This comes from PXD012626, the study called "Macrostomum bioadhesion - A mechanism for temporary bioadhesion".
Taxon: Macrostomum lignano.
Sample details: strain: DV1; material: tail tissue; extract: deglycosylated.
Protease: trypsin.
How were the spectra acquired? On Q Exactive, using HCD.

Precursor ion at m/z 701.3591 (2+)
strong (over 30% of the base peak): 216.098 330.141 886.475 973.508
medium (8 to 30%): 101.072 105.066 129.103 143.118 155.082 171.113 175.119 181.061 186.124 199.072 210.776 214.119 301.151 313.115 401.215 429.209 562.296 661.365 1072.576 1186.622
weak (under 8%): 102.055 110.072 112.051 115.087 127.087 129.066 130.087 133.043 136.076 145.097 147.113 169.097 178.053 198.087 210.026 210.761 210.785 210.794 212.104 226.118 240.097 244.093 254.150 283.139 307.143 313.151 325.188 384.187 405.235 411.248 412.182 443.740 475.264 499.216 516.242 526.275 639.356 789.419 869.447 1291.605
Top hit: SQNVSPQVSAQTR - very strong
Molecular formula: C56H96N20O22
Monoisotopic mass: 1400.7008 Da
Precursor error: +2.0 ppm
Share of listed intensity explained: 69%
Bond coverage: 9 of 12
Measured neutral mass: 1400.704 Da
Cleavage: one end was not made by the enzyme
Order not fixed by the main ion series: S1-Q2, A10-T12
Fragment matches: 101.072 imm Q, 175.119 y1, 186.124 internal NV-CO, 198.087 b2-H2O, 199.072 b2-NH3, 214.119 internal NV, 216.098 b2, 226.118 internal PQ, 283.139 internal NVS-H2O, 301.151 internal NVS, 313.115 b3-NH3, 313.151 internal SPQ, 325.188 internal PQV, 330.141 b3, 401.215 a4, 412.182 b4-NH3, 429.209 b4, 443.740 y8²⁺, 475.264 y4, 499.216 b5-NH3, 516.242 b5, 562.296 y5, 661.365 y6, 789.419 y7, 869.447 y8-NH3, 886.475 y8, 973.508 y9, 1072.576 y10, 1186.622 y11